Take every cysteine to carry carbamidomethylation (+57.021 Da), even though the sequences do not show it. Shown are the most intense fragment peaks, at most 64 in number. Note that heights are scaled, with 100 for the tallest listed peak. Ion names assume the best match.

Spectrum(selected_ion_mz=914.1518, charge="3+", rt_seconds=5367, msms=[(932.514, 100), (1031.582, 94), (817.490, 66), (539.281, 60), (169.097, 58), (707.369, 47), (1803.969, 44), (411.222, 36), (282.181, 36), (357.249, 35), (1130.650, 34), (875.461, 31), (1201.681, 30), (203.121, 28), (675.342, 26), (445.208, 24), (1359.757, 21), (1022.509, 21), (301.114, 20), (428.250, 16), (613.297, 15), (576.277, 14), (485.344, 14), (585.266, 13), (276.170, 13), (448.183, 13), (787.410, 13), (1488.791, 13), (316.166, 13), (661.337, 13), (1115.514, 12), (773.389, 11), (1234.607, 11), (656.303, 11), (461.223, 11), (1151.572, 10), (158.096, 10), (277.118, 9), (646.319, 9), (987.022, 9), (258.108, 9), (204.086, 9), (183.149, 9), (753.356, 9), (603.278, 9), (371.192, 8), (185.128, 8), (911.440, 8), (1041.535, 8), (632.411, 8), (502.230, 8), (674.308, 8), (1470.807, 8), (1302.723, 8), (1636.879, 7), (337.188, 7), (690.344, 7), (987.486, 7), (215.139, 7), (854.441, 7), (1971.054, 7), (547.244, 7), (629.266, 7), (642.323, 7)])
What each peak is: 169.097 PA internal, 185.128 AL internal, 203.121 a2, 258.108 EQ internal, 276.170 FK internal, 277.118 FE internal, 282.181 PAL internal, 301.114 N[Deamidated]GQ internal, 316.166 PAF internal, 337.188 PAPA internal, 357.249 y3, 371.192 LEQ internal, 411.222 PALE internal, 445.208 PAFE internal, 448.183 N[Deamidated]GQF internal, 485.344 y4, 502.230 PAFEG internal, 539.281 PALEQ internal, 603.278 PAFEGT internal, 613.297 PAPAFE internal, 632.411 y5, 817.490 y7, 932.514 y8, 1031.582 y9, 1130.650 y10, 1201.681 y11, 1234.607 b12-H2O, 1302.723 y12, 1359.757 y13, 1470.807 y14-H2O, 1488.791 y14, 1803.969 y17
Ranking:
* MVPALEQPAPAFEGTAVVN[Deamidated]GQFKPIK (90%)
Modifications: deamidation on N19
Calculated mass: 2739.4306 Da
Precursor error: +1.1 ppm
Backbone bonds with an ion: 12 of 25
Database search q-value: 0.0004
Order taken from the database: M1-A9, P10-F12, G20-Q21, P24-K26

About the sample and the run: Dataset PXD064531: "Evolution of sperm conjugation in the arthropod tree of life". Sample details: organism: Cuerna striata; material: spermatostyles (pooled from several males); extract: SDS-PAGE gel slice, in-gel tryptic digest; fraction: gel slice 4. The protease here was trypsin. Mass spectrometer used: Orbitrap Fusion Lumos.